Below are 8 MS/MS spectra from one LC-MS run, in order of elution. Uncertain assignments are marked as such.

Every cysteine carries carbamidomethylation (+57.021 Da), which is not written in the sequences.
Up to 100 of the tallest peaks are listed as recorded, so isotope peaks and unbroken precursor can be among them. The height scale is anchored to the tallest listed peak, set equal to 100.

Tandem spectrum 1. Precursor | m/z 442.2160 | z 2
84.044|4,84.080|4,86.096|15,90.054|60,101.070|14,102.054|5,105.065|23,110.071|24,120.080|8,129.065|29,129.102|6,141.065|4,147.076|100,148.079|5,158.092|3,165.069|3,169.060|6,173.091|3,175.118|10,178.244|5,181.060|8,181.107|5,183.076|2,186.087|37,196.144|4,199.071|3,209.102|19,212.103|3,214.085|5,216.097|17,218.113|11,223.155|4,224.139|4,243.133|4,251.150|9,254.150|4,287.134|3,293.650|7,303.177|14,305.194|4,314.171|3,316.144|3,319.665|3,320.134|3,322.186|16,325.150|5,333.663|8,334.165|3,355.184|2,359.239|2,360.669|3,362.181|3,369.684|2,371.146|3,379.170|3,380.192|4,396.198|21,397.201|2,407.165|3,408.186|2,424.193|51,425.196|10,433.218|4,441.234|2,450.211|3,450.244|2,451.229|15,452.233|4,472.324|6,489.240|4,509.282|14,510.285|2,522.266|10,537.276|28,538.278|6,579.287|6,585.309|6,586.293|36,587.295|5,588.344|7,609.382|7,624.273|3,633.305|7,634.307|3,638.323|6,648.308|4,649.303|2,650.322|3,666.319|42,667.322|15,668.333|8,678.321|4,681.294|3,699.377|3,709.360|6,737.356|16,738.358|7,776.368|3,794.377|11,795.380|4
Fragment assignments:
147.076	y2
90.054	y1
424.193	b4
666.319	b6
129.065	y2-18
537.276	b5
110.071	Imm-H
396.198	a4
209.102	int. AH
216.097	b2
322.186	int. AHI
737.356	b7
86.096	Imm-L/I
667.322	b6 M+1
451.229	int. AHIE
509.282	a5
101.070	Imm-Q
218.113	y3
794.377	b8
425.196	b4 M+1
251.150	int. HI
333.663	b6^2+
738.358	b7 M+1
579.287	y6-18
709.360	a7
638.323	a6
538.278	b5 M+1
148.079	y2 M+1
102.054	Imm-E
325.150	b6-17^2+
181.107	int. AH-28
648.308	b6-18
380.192	int. HIE
84.044	Imm-E-18
243.133	int. IE
223.155	int. HI-28
795.380	b8 M+1
452.233	int. AHIE M+1
199.071	b2-17
287.134	b3
314.171	int. IEA
360.669	b7-17^2+
776.368	b8-18
334.165	b6^2+ M+1
407.165	b4-17
362.181	int. HIE-18
650.322	y7-18
450.244	int. QAHI
510.285	a5 M+1
397.201	a4 M+1
Peptide matches:
1) SQAHIEAGA (99%)
Modifications: none
Precursor neutral mass: 882.417 Da
Peptide ends: one end was not made by the enzyme

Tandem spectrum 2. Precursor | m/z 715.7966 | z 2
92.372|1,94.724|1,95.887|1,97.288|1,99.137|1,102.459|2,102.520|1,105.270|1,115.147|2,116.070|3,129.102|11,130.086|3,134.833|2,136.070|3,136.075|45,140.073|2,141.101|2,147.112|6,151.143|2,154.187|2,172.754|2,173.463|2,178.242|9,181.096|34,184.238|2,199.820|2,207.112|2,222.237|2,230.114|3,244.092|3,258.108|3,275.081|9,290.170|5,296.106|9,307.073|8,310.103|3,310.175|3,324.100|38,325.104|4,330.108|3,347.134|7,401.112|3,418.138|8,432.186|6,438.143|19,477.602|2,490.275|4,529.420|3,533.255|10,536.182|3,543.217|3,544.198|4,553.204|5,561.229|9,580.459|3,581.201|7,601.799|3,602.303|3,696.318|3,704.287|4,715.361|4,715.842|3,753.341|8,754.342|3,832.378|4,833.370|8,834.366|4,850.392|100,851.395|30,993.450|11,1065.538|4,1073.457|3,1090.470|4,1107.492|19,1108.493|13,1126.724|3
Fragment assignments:
850.392	y7
136.075	Imm-Y
324.100	b2
851.395	y7 M+1
438.143	b3
1107.492	y9
1108.493	y9 M+1
129.102	y1-18
993.450	y8
533.255	y4
275.081	int. CN
561.229	int. PGYNE
296.106	a2
418.138	int. CNE(me)
753.341	y6
833.370	y7-17
581.201	b4
432.186	int. PGYN
147.112	y1
553.204	a4
290.170	y2
1090.470	y9-17
325.104	b2 M+1
832.378	y7-18
704.287	int. PGYNEE(me)
754.342	y6 M+1
230.114	int. NE(me)-28
696.318	y5
258.108	int. NE(me)
130.086	y1-17
244.092	int. NE
Peptide matches:
1) YCNE(me)PGYNEE(me)K (85%)
Modifications: methylation on E4 and methylation on E10
Precursor neutral mass: 1429.579 Da

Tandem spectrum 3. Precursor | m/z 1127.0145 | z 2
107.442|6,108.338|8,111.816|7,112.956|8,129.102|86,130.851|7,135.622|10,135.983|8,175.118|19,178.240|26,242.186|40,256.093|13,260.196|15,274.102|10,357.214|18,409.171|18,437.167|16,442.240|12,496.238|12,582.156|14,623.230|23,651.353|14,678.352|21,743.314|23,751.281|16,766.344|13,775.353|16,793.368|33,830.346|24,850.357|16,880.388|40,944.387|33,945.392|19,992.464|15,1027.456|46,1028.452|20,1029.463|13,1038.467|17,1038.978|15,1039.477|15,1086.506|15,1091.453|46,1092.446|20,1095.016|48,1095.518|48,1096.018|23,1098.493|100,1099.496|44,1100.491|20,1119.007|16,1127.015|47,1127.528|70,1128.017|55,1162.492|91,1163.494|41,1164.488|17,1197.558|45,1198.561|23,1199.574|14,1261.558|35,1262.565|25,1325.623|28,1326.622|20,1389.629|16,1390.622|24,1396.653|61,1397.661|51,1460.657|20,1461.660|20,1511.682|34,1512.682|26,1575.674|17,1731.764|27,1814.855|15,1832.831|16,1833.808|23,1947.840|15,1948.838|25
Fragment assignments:
1098.493	y10-64
1162.492	y10
1396.653	y13-64
1397.661	y13-64 M+1
1095.518	precursor-64^2+ M+1
1095.016	precursor-64^2+
1127.015	precursor^2+
1027.456	y9-64
1091.453	y9
1197.558	y11-64
1099.496	y10-64 M+1
1163.494	y10 M+1
242.186	b2
880.388	y8-64
1261.558	y11
1511.682	y14-64
944.387	y8
793.368	b7
1325.623	y12-64
1731.764	y16-64
1512.682	y14-64 M+1
1948.838	y18-64 M+1
1262.565	y11 M+1
1390.622	y12 M+1
830.346	y7
1198.561	y11-64 M+1
1096.018	precursor-64^2+ M+2
743.314	y6
678.352	b6
1460.657	y13
1461.660	y13 M+1
1100.491	y10-64 M+2
1326.622	y12-64 M+1
1028.452	y9-64 M+1
945.392	y8 M+1
175.118	y1
357.214	b3
1164.488	y10 M+2
1575.674	y14
775.353	b7-18
437.167	int. N(deam)TGY
1389.629	y12
992.464	b9
1947.840	y18-64
1199.574	y11-64 M+2
766.344	y7-64
1029.463	y9-64 M+2
256.093	int. N(deam)TG-18
274.102	int. N(deam)TG
Peptide matches:
1) LKN(deam)TGYDAQVAFNSGNSM(ox)YR (98%)
Modifications: deamidation on N3 and oxidation on M18
Precursor neutral mass: 2252.014 Da

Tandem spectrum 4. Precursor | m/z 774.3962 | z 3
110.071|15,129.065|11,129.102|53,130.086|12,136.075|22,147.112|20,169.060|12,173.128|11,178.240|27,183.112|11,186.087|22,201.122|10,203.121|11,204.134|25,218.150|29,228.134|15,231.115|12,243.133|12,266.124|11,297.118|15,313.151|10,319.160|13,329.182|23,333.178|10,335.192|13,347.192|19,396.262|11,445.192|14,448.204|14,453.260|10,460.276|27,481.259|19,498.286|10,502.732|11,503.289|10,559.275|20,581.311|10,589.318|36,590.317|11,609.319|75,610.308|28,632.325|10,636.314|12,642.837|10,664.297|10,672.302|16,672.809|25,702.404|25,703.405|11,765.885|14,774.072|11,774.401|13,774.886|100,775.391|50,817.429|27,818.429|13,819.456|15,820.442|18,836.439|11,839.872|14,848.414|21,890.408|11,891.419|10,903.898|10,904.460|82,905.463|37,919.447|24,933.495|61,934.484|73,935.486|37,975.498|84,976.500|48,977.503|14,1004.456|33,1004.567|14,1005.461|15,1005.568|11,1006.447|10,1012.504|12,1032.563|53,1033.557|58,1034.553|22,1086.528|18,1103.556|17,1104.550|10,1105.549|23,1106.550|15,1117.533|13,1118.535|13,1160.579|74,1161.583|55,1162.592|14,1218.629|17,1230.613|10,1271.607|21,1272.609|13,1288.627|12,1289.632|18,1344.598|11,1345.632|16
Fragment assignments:
975.498	y9
904.460	y8
609.319	b5
1160.579	y11
933.495	b9
1161.583	y11 M+1
1032.563	b10
129.102	y1-18
976.500	y9 M+1
905.463	y8 M+1
589.318	y5
218.150	y2
460.276	y4
817.429	y7
702.404	y6
329.182	y3-18
186.087	int. GQ
1271.607	y12-18
147.112	y1
347.192	y3
481.259	b4
1086.528	y10-17
1289.632	y12
1103.556	y10
1218.629	b12
110.071	Imm-H
228.134	int. LGG
819.456	b7
1162.592	y11 M+2
1004.567	a10
977.503	y9 M+2
445.192	int. SDIE
774.401	precursor^3+
1272.609	y12-18 M+1
818.429	y7 M+1
130.086	y1-17
231.115	b2
636.314	y12-18^2+
243.133	int. IE
1005.568	a10 M+1
703.405	y6 M+1
266.124	int. HQ
590.317	y5 M+1
203.121	a2
1104.550	y10 M+1
201.122	y2-17
581.311	b11^2+
Peptide matches:
1) VMIHQPLGGVQ(deam)GQASDIEIEAK (45%)
2) VMIHQ(deam)PLGGVQGQASDIEIEAK (20%)
The site of the modification is ambiguous.
Precursor neutral mass: 2320.167 Da

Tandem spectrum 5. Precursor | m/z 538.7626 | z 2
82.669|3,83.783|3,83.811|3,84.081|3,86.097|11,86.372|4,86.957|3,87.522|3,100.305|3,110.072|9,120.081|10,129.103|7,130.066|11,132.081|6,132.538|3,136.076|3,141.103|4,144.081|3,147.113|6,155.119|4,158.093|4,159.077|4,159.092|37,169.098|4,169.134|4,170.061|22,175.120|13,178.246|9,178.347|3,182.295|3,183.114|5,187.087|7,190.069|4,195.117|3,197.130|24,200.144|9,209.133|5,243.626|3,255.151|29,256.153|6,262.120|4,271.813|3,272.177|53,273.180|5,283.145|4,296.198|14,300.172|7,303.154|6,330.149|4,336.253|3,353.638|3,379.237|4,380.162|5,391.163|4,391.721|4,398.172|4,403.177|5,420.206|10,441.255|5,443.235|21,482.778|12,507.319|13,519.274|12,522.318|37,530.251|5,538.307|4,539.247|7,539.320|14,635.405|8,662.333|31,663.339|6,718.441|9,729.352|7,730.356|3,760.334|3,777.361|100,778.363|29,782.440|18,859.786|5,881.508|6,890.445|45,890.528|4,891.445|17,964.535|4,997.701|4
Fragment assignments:
777.361	y6
272.177	a2
890.445	y7
159.092	Imm-W
662.333	y5
778.363	y6 M+1
891.445	y7 M+1
175.120	y1
519.274	y4
86.097	Imm-L/I
420.206	y3
300.172	b2
663.339	y5 M+1
273.180	a2 M+1
530.251	precursor-17^2+
403.177	y3-17
158.093	y1-17
760.334	y6-17
Peptide matches:
1) WLDE(me)VNMR (90%)
Modifications: methylation on E4
Precursor neutral mass: 1075.511 Da

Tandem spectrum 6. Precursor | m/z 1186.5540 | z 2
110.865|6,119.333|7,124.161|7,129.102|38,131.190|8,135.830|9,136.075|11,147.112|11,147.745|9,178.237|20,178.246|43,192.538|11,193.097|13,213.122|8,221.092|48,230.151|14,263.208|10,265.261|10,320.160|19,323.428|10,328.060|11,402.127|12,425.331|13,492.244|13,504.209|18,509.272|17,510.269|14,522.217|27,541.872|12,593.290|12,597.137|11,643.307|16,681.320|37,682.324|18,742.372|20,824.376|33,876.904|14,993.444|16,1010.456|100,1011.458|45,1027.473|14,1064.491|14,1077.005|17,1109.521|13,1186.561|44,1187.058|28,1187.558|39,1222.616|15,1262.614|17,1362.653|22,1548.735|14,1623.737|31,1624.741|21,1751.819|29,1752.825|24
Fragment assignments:
1010.456	y8
221.092	b2
1011.458	y8 M+1
1186.561	precursor^2+
1187.558	precursor^2+ M+2
129.102	y1-18
681.320	y6
824.376	y7
1623.737	y14
1751.819	y15
1187.058	precursor^2+ M+1
522.217	b5
1752.825	y15 M+1
1362.653	b13
1624.741	y14 M+1
320.160	b3
504.209	b5-18
682.324	y6 M+1
509.272	y4
1222.616	y10
230.151	y2-18
1548.735	b14
193.097	a2
492.244	y4-17
1109.521	y9
402.127	int. GDND
136.075	Imm-Y
147.112	y1
Peptide matches:
1) GYVSDVKGDNDLVWE(me)GDNFTK (90%)
Modifications: methylation on E15
Precursor neutral mass: 2371.093 Da

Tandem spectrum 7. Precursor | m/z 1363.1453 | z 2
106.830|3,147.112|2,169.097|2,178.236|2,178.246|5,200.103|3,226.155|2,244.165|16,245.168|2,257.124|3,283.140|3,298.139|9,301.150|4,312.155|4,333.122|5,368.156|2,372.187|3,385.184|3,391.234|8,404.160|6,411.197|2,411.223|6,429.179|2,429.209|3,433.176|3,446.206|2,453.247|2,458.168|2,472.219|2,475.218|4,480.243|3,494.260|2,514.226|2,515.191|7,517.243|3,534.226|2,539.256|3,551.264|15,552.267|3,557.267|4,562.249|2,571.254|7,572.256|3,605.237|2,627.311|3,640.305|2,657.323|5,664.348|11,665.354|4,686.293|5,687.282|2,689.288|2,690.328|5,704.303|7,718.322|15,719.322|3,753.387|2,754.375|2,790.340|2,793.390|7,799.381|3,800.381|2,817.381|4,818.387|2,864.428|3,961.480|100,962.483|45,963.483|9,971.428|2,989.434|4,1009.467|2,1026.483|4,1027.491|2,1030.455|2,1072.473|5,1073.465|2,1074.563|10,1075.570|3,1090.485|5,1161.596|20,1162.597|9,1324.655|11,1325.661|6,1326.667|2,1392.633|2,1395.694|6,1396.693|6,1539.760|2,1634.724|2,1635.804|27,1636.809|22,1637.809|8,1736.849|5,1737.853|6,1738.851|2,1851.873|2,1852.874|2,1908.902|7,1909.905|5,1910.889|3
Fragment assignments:
961.480	y8
962.483	y8 M+1
1635.804	y14
1636.809	y14 M+1
1161.596	y10
244.165	y2
718.322	int. PAEICF
551.264	y4
664.348	y5
1324.655	y11
1074.563	y9
1162.597	y10 M+1
298.139	int. PAE
963.483	y8 M+2
1637.809	y14 M+2
391.234	y3
1908.902	y17
571.254	int. PAEIC
793.390	y6
704.303	b7
1395.694	y12
1737.853	y15 M+1
1325.661	y11 M+1
1396.693	y12 M+1
404.160	int. AGQM(ox)
411.223	int. IPAE
1909.905	y17 M+1
1090.485	b11
1072.473	b11-18
686.293	b7-18
333.122	int. GQM(ox)
1736.849	y15
301.150	b3
557.267	b6
312.155	int. PE(me)A
475.218	int. PE(me)AY
989.434	b10
817.381	b8
665.354	y5 M+1
1026.483	b11-64
200.103	int. AQ
719.322	int. PAEICF M+1
429.209	b5
433.176	int. M(ox)LGD
1075.570	y9 M+1
372.187	b4
539.256	b6-18
283.140	b3-18
385.184	int. QAGQ
552.267	y4 M+1
257.124	int. QAG
799.381	b8-18
864.428	y7
572.256	int. PAEIC M+1
446.206	int. GQM(ox)L
971.428	b10-18
147.112	y1
411.197	b5-18
169.097	int. PA
687.282	b7-17
226.155	y2-18
1326.667	y11 M+2
753.387	b8-64
1851.873	y16
818.387	b8 M+1
800.381	b8-18 M+1
1852.874	y16 M+1
640.305	b7-64
1738.851	y15 M+2
562.249	int. PE(me)AYS
1027.491	b11-64 M+1
245.168	y2 M+1
Peptide matches:
1) TAQAGQM(ox)LGDTPE(me)AYSIPAEICFPK (90%)
Modifications: oxidation on M7 and methylation on E13
Precursor neutral mass: 2724.276 Da

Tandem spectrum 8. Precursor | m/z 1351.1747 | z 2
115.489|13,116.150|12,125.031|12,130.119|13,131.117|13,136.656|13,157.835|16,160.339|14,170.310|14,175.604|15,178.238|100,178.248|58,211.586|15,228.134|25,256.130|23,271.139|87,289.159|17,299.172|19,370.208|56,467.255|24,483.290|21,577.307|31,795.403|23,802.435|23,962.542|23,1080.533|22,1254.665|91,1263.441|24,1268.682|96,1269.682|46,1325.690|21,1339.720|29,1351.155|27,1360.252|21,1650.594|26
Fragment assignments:
1268.682	y12
271.139	b3
370.208	b4
1269.682	y12 M+1
1339.720	y13
802.435	y7
795.403	y15^2+
256.130	int. PGT
483.290	b5
299.172	int. AQV
Peptide matches:
1) AAQVLNPGTMESYAPQVAAAQE(me)ALEK (20%)
2) AAQVLNPGTMESYAPQVAAAQEALE(me)K (20%)
The site of the modification is ambiguous.
Precursor neutral mass: 2700.335 Da

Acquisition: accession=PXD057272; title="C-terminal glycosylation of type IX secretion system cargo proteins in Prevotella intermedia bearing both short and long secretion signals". The material is from Prevotella intermedia ATCC 25611 = DSM 20706. Conditions of this sample: strain: ATCC 25611; medium: brain-heart infusion and tryptic soy broth with hemin, vitamin K and cysteine; time: 24 h growth. Digestion of the proteins employed trypsin. Data were collected with HCD fragmentation on Orbitrap Fusion Lumos.